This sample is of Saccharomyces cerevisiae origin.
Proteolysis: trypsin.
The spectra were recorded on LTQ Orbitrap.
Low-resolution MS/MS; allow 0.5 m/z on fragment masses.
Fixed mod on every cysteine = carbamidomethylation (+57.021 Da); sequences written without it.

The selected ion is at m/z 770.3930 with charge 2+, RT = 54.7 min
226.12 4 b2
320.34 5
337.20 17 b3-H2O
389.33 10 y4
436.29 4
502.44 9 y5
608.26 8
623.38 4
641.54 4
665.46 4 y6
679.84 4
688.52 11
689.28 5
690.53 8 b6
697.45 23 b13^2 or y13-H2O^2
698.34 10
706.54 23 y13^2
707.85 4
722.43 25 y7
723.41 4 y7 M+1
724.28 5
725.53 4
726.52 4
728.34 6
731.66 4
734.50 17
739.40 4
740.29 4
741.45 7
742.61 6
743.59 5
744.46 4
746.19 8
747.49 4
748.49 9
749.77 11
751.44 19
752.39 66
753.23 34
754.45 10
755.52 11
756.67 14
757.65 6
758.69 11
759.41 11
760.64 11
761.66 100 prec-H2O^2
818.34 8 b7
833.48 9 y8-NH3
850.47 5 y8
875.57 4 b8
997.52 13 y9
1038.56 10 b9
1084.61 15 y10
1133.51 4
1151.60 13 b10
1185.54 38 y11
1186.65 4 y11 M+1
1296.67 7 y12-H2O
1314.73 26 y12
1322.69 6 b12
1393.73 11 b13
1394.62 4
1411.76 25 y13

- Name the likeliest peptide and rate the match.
  KPETSFQGYLGNAK (prob. 99%)

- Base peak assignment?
  m/z 761.66 represents prec-H2O^2, namely the whole peptide after loss of water.